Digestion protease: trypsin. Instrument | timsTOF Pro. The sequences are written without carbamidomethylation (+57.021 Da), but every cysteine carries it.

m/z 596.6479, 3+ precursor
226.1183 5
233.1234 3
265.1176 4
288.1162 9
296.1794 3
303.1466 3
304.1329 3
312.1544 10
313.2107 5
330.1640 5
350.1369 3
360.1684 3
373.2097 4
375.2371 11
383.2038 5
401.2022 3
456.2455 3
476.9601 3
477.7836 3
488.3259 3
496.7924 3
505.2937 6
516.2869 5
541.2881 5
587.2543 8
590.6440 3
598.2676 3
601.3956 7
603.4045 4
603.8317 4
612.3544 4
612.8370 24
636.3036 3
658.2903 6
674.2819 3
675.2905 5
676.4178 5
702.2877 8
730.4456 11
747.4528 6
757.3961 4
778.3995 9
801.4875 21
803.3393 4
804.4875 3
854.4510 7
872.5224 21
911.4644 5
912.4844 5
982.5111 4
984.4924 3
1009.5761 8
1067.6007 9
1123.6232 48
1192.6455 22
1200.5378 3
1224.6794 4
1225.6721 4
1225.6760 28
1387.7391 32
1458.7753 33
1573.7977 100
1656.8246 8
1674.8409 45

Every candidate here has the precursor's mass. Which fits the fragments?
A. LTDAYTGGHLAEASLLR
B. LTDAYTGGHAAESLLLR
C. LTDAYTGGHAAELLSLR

C (LTDAYTGGHAAELLSLR). Ion types: b and y; matched: 13 for A, 15 for B and 17 for C.

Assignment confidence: very high
Identified fragments: {"y15": 1573.80, "y11": 1123.62, "y16": 1674.84, "y14": 1458.78, "y13": 1387.74, "y12++": 612.84, "y7": 801.49, "y8": 872.52, "y3": 375.24, "y6": 730.45, "b3-H2O": 312.15, "y15-H2O++": 778.40, "y9": 1009.58, "y16-H2O": 1656.82, "y5": 601.40, "y9++": 505.29, "b3": 330.16, "y12 iso1": 1225.67, "y12-H2O++": 603.83, "internal-YT": 265.12, "y12": 1224.68, "a4": 373.21, "internal-DAY": 350.14, "b4": 401.20, "y4": 488.33, "p-H2O+++": 590.64}